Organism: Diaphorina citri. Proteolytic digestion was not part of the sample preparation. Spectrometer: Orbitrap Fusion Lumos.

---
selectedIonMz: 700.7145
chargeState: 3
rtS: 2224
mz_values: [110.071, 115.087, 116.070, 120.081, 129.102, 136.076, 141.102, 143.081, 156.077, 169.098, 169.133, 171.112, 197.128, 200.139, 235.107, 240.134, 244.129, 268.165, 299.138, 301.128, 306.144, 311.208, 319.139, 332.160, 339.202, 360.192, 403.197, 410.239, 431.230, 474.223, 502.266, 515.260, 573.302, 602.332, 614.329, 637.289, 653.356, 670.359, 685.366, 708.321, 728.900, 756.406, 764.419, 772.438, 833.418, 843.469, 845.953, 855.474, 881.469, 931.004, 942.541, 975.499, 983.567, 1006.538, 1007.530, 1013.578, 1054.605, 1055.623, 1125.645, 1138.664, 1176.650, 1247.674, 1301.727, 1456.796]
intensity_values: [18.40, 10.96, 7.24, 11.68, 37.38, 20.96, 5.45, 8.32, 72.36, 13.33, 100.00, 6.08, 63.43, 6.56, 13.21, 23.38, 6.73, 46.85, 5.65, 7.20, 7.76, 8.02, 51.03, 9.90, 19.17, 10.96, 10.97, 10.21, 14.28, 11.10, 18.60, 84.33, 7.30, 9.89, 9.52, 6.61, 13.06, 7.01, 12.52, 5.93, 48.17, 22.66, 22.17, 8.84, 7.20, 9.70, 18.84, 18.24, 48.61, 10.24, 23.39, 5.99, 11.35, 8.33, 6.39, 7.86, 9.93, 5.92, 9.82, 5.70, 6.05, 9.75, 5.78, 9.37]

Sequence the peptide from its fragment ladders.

The precursor sits at m/z 700.7145 with charge 3+, so the neutral mass is 2099.122 Da.

y-ion series, C-terminus onward, starting at 19.018 (water plus a proton):
y1 156.077: +137.059 = H
y2 319.139: +163.062 = Y
y4 515.260: +196.121 = a gap (could be P + V, in either order)
y5 614.329: +99.069 = V
y6 685.366: +71.037 = A
y7 756.406: +71.040 = A
y8 855.474: +99.068 = V
y9 983.567: +128.093 = K
y10 1054.605: +71.038 = A
y11 1125.645: +71.040 = A
y ion 1456.796: +331.151 = residues left unassigned
MH+ - last y ion: 643.33 = residues left unassigned

With a proton (1.007) as the starting point, the b ladder from the N-terminus reads:
b2 143.081: +142.074 = a mass that would fit A + A
b3 240.134: +97.053 = P
b4 339.202: +99.068 = V
b5 410.239: +71.037 = A
b6 573.302: +163.063 = Y
b ion 975.499: +402.197 = residues left unassigned

b 573.302 plus y 1456.796 differs from the neutral mass plus two protons by 71.04 = A

Together the steps give [142.074 Da]PVAYA[331.151 Da]AAKVAAV[196.121 Da]YH, with each open stretch written as its mass.

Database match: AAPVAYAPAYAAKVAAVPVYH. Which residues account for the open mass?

142.074 Da is AA, whose residues add up to 142.074.
331.151 Da is PAY, whose residues add up to 331.153.
196.121 Da is PV, whose residues add up to 196.121.
Its calculated mass is 2099.120 Da, and the precursor gives 2099.122.

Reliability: confident
Peak labels: 156.077 = y1 +H, 319.139 = y2 +Y, 515.260 = y4 +PV, 614.329 = y5 +V, 685.366 = y6 +A, 756.406 = y7 +A, 855.474 = y8 +V, 983.567 = y9 +K, 1054.605 = y10 +A, 1125.645 = y11 +A, 1456.796 = y14 +PAY, 728.900 = y14++, 764.419 = y15++ +A, 845.953 = y16++ +Y, 881.469 = y17++ +A, 931.004 = y18++ +V, 653.356 = y19+++ +P, 143.081 = b2 +AA, 240.134 = b3 +P, 339.202 = b4 +V, 410.239 = b5 +A, 573.302 = b6 +Y, 975.499 = b10, 301.128 = y2-H2O, 1006.538 = y20-NH3++, 115.087 = a2, 311.208 = a4, 141.102 = int AP-CO, 169.098 = int AP, 169.133 = int PV-CO, 171.112 = int VA, 197.128 = int PV, 200.139 = int AK, 235.107 = int AY, 268.165 = int APV, 306.144 = int AYA, 332.160 = int YAP, 360.192 = int PVY, 403.197 = int AYAP, 431.230 = int PVAY, 502.266 = int PVAYA, 602.332 = int PAYAAK, 110.071 = imm(H), 136.076 = imm(Y)